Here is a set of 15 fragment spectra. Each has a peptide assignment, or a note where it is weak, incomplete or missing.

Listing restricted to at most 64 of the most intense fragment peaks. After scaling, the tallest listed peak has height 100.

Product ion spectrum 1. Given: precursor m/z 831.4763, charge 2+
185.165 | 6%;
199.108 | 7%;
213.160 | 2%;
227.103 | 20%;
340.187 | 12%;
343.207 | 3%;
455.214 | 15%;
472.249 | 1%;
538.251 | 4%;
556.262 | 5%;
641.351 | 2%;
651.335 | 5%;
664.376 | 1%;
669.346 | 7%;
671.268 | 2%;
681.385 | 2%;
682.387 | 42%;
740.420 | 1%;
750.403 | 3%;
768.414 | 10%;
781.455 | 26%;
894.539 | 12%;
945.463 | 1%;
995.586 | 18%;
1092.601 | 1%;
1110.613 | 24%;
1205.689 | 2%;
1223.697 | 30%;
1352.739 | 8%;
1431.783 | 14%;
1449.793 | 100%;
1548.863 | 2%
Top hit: LVPELDTIVPLESTK[+8.0142] (firm)
Annotation:
* 185.165 = a2+
* 199.108 = PE-CO internal
* 213.160 = b2+
* 227.103 = PE internal
* 340.187 = PEL internal
* 343.207 = y3+
* 455.214 = PELD internal
* 472.249 = y4+
* 556.262 = PELDT internal
* 664.376 = y6-H2O+
* 669.346 = PELDTI internal
* 682.387 = y6+
* 740.420 = a7+
* 750.403 = b7-H2O+
* 768.414 = b7+
* 781.455 = y7+
* 894.539 = y8+
* 995.586 = y9+
* 1092.601 = y10-H2O+
* 1110.613 = y10+
* 1205.689 = y11-H2O+
* 1223.697 = y11+
* 1352.739 = y12+
* 1431.783 = y13-H2O+
* 1449.793 = y13+
* 1548.863 = y14+

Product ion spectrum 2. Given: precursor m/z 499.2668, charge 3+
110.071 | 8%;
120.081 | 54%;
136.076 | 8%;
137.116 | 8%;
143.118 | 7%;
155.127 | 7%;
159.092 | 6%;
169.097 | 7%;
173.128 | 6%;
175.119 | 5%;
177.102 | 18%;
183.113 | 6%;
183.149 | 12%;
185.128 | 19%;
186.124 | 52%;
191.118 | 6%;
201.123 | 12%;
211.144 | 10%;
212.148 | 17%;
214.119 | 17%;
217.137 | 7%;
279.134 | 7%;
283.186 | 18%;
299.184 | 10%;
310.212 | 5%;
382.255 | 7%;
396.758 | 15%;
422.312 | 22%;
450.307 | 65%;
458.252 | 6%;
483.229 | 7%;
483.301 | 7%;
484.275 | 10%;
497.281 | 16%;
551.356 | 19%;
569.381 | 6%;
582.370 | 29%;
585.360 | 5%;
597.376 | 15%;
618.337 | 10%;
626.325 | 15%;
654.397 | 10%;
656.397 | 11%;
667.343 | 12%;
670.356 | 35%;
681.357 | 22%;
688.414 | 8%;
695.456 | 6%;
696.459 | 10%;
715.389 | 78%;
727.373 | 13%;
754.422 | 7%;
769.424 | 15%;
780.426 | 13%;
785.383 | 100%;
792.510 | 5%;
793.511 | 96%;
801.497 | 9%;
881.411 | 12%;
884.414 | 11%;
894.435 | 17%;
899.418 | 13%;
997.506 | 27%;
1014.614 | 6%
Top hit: R[+10.0083]LGIFGDTEDVAGK[+8.0142] (firm)
Annotation:
* 120.081 = immonium F
* 137.116 = y1-H2O+
* 155.127 = y1+
* 212.148 = y2+
* 283.186 = y3+
* 382.255 = y4+
* 422.312 = a4+
* 450.307 = b4+
* 497.281 = y5+
* 569.381 = a5+
* 597.376 = b5+
* 626.325 = y6+
* 654.397 = b6+
* 727.373 = y7+
* 769.424 = b7+
* 881.411 = y9-H2O+
* 899.418 = y9+

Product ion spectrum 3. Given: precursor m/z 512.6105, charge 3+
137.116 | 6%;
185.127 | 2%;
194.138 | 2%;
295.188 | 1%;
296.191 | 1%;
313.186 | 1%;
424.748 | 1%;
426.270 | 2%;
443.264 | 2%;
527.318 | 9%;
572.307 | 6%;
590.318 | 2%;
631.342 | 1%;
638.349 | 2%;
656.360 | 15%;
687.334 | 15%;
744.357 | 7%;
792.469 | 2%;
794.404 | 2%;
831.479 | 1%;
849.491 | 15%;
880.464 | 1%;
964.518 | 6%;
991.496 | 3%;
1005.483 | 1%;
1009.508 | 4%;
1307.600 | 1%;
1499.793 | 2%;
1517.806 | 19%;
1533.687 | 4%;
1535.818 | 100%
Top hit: R[+10.0083]YLESLGEEQR[+10.0083]K[+8.0142] (tentative)
Annotation:
* 137.116 = y1-H2O+
* 443.264 = b3+
* 572.307 = b4+
* 964.518 = y8+
* 1535.818 = precursor+

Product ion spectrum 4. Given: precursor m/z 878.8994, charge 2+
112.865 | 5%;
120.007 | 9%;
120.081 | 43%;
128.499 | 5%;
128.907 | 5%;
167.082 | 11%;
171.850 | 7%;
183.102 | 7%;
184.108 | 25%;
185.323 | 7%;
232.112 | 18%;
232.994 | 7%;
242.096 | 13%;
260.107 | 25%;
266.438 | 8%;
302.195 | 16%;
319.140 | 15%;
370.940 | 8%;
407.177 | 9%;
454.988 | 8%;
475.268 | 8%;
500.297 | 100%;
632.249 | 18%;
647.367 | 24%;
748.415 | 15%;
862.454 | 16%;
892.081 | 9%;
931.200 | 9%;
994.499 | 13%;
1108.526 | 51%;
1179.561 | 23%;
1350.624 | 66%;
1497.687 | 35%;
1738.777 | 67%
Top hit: QMFGNADMNTFPTFK[+8.0142] (firm)
Annotation:
* 120.081 = immonium F
* 232.112 = a2+
* 242.096 = b2-H2O+
* 260.107 = b2+
* 302.195 = y2+
* 319.140 = FGN internal
* 407.177 = b3+
* 500.297 = y4+
* 632.249 = b6-NH3+
* 647.367 = y5+
* 748.415 = y6+
* 862.454 = y7+
* 1108.526 = y9+
* 1179.561 = y10+
* 1350.624 = y12+
* 1497.687 = y13+

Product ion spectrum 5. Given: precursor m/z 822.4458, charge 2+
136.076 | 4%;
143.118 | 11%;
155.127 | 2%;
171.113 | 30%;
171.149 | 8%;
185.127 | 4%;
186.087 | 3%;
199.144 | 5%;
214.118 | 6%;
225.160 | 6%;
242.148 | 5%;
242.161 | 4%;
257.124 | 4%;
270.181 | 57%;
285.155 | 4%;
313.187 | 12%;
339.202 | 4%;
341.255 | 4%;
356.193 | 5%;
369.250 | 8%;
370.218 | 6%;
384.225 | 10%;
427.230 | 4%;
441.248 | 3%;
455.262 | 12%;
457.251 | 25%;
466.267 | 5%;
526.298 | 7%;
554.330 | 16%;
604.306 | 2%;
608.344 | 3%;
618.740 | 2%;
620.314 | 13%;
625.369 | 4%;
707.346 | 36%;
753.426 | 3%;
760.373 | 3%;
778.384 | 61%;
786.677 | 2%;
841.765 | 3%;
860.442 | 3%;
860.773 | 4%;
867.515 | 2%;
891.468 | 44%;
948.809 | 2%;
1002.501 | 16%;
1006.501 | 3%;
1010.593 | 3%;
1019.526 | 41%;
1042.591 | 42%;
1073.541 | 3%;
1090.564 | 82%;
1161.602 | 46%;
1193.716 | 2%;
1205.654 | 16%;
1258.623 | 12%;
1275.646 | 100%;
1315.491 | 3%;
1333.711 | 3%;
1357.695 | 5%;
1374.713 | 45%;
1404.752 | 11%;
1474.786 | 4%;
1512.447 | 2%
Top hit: AVVVNAAQLASYSQSK[+8.0142] (firm)
Annotation:
* 136.076 = immonium Y
* 143.118 = a2+
* 155.127 = y1+
* 171.113 = b2+
* 171.149 = VV-CO internal
* 185.127 = LA internal
* 186.087 = NA internal
* 199.144 = VV internal
* 214.118 = VN internal
* 242.148 = QL internal
* 242.161 = y2+
* 257.124 = NAA internal
* 270.181 = b3+
* 285.155 = VNA internal
* 313.187 = VVN internal
* 341.255 = a4+
* 356.193 = VNAA internal
* 369.250 = b4+
* 370.218 = y3+
* 384.225 = VVNA internal
* 457.251 = y4+
* 466.267 = b5-NH3+
* 554.330 = b6+
* 608.344 = b7-NH3+
* 620.314 = y5+
* 625.369 = b7+
* 707.346 = y6+
* 753.426 = b8+
* 760.373 = y7-H2O+
* 778.384 = y7+
* 891.468 = y8+
* 1002.501 = y9-NH3+
* 1019.526 = y9+
* 1073.541 = y10-NH3+
* 1090.564 = y10+
* 1161.602 = y11+
* 1258.623 = y12-NH3+
* 1275.646 = y12+
* 1357.695 = y13-NH3+
* 1374.713 = y13+

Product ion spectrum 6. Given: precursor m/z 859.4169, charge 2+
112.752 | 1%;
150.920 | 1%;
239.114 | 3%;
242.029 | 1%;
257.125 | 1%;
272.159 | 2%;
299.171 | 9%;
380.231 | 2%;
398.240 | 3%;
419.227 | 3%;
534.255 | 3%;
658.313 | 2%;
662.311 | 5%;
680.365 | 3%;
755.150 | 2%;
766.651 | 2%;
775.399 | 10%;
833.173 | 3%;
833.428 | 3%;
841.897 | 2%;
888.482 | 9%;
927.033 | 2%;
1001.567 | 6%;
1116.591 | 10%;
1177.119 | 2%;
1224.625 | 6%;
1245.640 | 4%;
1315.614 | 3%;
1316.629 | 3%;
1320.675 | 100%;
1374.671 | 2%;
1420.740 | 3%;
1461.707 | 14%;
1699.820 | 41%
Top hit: QQSEEDLLLQDFSR[+10.0083] (firm)
Annotation:
* 239.114 = b2-H2O+
* 257.125 = b2+
* 272.159 = y2+
* 419.227 = y3+
* 534.255 = y4+
* 662.311 = y5+
* 775.399 = y6+
* 888.482 = y7+
* 1001.567 = y8+
* 1116.591 = y9+
* 1245.640 = y10+
* 1374.671 = y11+
* 1461.707 = y12+

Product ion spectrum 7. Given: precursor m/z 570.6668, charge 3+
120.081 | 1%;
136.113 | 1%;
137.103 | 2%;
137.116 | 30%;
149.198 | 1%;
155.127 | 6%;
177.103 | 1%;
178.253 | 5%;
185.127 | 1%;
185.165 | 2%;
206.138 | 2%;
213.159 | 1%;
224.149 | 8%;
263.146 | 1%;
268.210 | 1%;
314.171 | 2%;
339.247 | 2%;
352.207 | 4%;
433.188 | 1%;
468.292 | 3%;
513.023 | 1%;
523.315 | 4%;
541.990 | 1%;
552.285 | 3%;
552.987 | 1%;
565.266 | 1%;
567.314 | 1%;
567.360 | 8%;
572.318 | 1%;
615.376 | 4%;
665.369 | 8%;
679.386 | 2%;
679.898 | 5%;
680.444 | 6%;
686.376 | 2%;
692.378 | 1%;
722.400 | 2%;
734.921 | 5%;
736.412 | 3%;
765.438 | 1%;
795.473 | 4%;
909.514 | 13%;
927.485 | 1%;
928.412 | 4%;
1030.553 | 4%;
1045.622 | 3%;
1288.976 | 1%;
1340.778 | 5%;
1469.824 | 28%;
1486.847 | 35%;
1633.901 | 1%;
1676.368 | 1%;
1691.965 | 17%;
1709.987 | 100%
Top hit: SK[+8.0142]QEALK[+8.0142]NDLVEALK[+8.0142] (firm)
Annotation:
* 137.116 = y1-H2O+
* 155.127 = y1+
* 185.127 = AL internal
* 185.165 = LV-CO internal
* 206.138 = b2-H2O+
* 213.159 = LV internal
* 224.149 = b2+
* 268.210 = y2+
* 314.171 = EAL internal
* 339.247 = y3+
* 352.207 = b3+
* 468.292 = y4+
* 523.315 = y9++
* 552.285 = b5+
* 567.360 = y5+
* 572.318 = b10++
* 615.376 = y11++
* 665.369 = b6+
* 679.898 = y12++
* 680.444 = y6+
* 686.376 = b12++
* 734.921 = y13-H2O++
* 795.473 = y7+
* 909.514 = y8+
* 1030.553 = b9+
* 1045.622 = y9+
* 1340.778 = y12-H2O+
* 1469.824 = y13-NH3+
* 1486.847 = y13+
* 1709.987 = precursor+

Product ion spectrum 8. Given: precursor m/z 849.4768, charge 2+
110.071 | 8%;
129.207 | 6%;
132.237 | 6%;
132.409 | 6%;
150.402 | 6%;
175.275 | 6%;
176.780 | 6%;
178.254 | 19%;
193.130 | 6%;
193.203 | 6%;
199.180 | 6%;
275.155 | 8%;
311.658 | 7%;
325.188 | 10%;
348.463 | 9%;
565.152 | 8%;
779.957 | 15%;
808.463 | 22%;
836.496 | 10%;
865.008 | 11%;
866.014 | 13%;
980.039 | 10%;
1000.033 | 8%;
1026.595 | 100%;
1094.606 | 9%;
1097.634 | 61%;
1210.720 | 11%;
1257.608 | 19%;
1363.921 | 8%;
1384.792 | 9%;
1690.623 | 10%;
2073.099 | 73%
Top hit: ALESSIAPIVIFASNR[+10.0083] (good)
Annotation:
* 1026.595 = y9+
* 1097.634 = y10+
* 1210.720 = y11+
* 1384.792 = y13+

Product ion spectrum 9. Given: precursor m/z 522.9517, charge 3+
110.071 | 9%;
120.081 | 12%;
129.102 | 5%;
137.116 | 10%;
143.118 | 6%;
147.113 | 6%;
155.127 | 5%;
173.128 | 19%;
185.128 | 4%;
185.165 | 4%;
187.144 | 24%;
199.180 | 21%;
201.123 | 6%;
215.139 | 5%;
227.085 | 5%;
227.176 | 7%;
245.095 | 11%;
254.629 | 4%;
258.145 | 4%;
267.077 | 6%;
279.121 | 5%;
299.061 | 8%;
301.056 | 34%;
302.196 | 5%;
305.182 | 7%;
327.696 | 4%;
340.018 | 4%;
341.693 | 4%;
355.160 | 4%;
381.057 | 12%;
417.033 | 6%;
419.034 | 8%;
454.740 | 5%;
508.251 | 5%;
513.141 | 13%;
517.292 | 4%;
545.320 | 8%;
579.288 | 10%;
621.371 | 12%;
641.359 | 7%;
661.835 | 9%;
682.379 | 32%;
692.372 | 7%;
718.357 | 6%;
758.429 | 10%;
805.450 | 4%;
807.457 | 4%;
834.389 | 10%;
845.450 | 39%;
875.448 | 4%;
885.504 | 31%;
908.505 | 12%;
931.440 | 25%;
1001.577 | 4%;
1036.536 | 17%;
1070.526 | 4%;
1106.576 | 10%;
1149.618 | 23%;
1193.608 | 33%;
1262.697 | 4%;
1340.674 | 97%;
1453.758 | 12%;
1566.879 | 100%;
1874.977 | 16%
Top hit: LLFSGYQHHLSVR[+10.0083] (firm)
Annotation:
* 110.071 = immonium H
* 120.081 = immonium F
* 185.128 = y1+
* 199.180 = a2+
* 227.176 = b2+
* 621.371 = y5+
* 661.835 = y11-H2O++
* 758.429 = y6+
* 1106.576 = y9+
* 1193.608 = y10+
* 1340.674 = y11+
* 1453.758 = y12+

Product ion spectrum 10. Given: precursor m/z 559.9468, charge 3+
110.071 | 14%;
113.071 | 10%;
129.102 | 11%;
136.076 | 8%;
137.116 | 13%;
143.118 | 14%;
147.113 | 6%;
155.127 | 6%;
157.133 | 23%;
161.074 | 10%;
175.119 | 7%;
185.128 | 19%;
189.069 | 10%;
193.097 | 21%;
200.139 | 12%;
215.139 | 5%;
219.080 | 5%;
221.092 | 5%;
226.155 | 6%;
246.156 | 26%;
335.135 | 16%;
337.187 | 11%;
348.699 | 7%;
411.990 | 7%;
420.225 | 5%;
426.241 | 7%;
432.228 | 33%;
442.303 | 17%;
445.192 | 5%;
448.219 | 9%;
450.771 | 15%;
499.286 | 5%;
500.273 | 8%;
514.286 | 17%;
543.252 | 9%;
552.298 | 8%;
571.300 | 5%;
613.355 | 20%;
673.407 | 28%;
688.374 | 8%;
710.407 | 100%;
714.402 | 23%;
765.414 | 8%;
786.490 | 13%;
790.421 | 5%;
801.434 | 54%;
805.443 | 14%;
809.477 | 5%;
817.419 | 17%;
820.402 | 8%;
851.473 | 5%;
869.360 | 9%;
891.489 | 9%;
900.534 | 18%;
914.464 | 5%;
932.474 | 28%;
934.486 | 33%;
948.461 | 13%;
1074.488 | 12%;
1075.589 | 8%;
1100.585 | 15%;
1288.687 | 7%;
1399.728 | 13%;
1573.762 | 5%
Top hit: NM[+15.9949]QNVEHVPLSLDR[+10.0083] (firm)
Annotation:
* 110.071 = immonium H
* 185.128 = y1+
* 500.273 = y4+
* 613.355 = y5+
* 710.407 = y6+
* 809.477 = y7+
* 869.360 = b7+
* 1075.589 = y9+
* 1288.687 = y11+
* 1399.728 = y12-NH3+

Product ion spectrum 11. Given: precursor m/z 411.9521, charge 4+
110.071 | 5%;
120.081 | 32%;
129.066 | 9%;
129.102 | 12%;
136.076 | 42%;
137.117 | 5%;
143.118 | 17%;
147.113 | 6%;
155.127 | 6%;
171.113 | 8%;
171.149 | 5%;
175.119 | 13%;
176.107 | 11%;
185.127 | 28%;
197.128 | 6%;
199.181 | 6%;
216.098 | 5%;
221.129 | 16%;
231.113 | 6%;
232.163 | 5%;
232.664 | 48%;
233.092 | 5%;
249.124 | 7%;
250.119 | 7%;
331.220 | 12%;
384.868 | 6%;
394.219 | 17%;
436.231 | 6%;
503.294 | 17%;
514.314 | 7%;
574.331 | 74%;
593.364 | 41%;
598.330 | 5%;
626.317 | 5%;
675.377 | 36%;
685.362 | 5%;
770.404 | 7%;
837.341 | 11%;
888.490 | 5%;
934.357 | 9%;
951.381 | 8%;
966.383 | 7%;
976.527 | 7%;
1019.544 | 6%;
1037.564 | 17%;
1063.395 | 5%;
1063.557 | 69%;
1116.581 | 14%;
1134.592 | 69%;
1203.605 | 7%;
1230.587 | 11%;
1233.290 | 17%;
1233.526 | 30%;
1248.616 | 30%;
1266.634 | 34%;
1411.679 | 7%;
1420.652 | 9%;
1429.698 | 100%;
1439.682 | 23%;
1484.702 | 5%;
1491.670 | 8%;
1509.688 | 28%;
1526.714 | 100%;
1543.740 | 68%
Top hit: TNYNDR[+10.0083]YDEIR[+10.0083]R[+10.0083] (firm)
Annotation:
* 136.076 = immonium Y
* 185.127 = y1+
* 216.098 = b2+
* 232.664 = y3++
* 384.868 = y8+++
* 436.231 = y6++
* 593.364 = y4+
* 1019.544 = y7-H2O+
* 1037.564 = y7+
* 1248.616 = y9-H2O+
* 1266.634 = y9+
* 1411.679 = y10-H2O+
* 1429.698 = y10+
* 1526.714 = y11-NH3+
* 1543.740 = y11+

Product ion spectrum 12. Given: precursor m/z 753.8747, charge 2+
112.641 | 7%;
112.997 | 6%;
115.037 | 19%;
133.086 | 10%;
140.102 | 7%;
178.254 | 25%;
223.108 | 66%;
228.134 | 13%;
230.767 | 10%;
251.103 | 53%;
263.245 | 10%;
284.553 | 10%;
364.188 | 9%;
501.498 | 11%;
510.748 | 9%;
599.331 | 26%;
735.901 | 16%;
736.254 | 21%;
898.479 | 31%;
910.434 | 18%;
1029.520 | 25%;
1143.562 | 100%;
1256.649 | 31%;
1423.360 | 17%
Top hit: SYLNMDAIMEAIK[+8.0142] (good)
Annotation:
* 223.108 = a2+
* 228.134 = LN internal
* 251.103 = b2+
* 364.188 = b3+
* 599.331 = y5+
* 898.479 = y8+
* 1029.520 = y9+
* 1143.562 = y10+
* 1256.649 = y11+

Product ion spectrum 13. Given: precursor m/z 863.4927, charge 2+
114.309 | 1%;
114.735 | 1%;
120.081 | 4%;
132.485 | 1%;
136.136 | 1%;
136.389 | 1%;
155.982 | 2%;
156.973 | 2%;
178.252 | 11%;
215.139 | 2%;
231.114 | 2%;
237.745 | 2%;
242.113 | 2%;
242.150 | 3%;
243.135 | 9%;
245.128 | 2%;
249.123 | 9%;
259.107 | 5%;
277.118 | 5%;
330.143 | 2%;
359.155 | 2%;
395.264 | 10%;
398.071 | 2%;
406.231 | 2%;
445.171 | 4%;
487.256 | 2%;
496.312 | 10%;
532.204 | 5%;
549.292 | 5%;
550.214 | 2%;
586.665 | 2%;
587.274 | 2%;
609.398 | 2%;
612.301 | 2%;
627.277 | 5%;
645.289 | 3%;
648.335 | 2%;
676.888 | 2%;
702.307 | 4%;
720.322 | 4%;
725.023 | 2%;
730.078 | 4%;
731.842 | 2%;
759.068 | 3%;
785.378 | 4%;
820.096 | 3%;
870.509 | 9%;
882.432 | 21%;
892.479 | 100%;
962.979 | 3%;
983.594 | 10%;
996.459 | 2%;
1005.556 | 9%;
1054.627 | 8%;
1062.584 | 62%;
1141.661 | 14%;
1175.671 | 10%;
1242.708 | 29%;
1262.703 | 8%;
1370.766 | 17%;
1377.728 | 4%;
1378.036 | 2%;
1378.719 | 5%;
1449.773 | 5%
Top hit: ELIQTSALNFLTPLR[+10.0083] (firm)
Annotation:
* 120.081 = immonium F
* 215.139 = a2+
* 243.135 = b2+
* 395.264 = y3+
* 496.312 = y4+
* 609.398 = y5+
* 676.888 = y12-H2O++
* 870.509 = y7+
* 983.594 = y8+
* 1054.627 = y9+
* 1141.661 = y10+
* 1242.708 = y11+
* 1370.766 = y12+

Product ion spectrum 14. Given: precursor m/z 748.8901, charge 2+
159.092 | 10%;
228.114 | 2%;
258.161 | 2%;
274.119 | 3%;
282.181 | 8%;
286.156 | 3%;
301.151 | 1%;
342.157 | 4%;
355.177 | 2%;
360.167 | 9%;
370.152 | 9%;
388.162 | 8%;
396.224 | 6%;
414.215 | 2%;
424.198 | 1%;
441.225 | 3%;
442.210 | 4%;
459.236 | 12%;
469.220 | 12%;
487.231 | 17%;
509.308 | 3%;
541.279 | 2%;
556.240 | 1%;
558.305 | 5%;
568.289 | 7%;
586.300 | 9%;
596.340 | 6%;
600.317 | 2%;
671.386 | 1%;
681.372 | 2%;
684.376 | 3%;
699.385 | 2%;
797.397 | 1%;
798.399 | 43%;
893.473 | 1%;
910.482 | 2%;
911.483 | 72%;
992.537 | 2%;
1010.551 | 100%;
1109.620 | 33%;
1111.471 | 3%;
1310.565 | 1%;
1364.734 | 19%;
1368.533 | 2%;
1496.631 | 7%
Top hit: GGSWVVIDSSINPR[+10.0083] (firm)
Annotation:
* 159.092 = immonium W
* 258.161 = WV-CO internal
* 274.119 = SW internal
* 282.181 = y2+
* 286.156 = WV internal
* 360.167 = a4+
* 370.152 = b4-H2O+
* 388.162 = b4+
* 396.224 = y3+
* 459.236 = a5+
* 469.220 = b5-H2O+
* 487.231 = b5+
* 509.308 = y4+
* 558.305 = a6+
* 568.289 = b6-H2O+
* 586.300 = b6+
* 596.340 = y5+
* 671.386 = a7+
* 681.372 = b7-H2O+
* 699.385 = b7+
* 798.399 = y7+
* 893.473 = y8-H2O+
* 911.483 = y8+
* 992.537 = y9-H2O+
* 1010.551 = y9+
* 1109.620 = y10+
* 1364.734 = y12-H2O+

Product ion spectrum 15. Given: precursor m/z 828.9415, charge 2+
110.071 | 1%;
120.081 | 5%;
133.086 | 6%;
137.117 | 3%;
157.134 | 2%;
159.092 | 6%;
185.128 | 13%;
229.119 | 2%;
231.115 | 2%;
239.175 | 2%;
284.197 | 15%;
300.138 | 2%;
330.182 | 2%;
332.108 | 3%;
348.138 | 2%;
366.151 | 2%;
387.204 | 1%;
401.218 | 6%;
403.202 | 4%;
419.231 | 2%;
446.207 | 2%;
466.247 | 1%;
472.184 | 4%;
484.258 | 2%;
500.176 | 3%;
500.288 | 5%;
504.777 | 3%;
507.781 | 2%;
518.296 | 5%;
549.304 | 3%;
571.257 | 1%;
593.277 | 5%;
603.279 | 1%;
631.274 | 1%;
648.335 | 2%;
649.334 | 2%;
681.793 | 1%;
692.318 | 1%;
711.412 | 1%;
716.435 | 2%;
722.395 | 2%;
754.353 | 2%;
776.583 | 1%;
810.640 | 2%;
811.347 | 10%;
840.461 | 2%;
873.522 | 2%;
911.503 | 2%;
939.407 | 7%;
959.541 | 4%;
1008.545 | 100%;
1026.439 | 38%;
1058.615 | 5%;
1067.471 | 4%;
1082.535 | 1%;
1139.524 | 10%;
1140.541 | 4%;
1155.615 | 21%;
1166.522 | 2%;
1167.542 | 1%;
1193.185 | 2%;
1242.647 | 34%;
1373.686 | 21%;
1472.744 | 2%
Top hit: IAVMSFPAEGVESALK[+8.0142] (firm)
Annotation:
* 120.081 = immonium F
* 137.117 = y1-H2O+
* 157.134 = a2+
* 185.128 = b2+
* 229.119 = VE internal
* 231.115 = VM internal
* 284.197 = b3+
* 348.138 = MSF-H2O internal
* 366.151 = MSF internal
* 403.202 = SFPA internal
* 484.258 = b5-H2O+
* 504.777 = y10++
* 649.334 = b6+
* 711.412 = y7+
* 840.461 = y8+
* 1008.545 = y10+
* 1155.615 = y11+
* 1242.647 = y12+
* 1373.686 = y13+
* 1472.744 = y14+

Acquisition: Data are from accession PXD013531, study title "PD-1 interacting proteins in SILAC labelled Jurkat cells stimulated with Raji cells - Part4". Taxonomy: Homo sapiens. Recorded for this sample: strain: Jurkat T cells with heavy-labelled Raji B cells; material: PD-1-OST affinity-purified complexes from cell lysate; extract: Strep-Tactin affinity purification. For digestion, trypsin was used. Instrument: Orbitrap Fusion Lumos. Processing: isotope clusters collapsed and converted to charge 1; other peaks left as measured.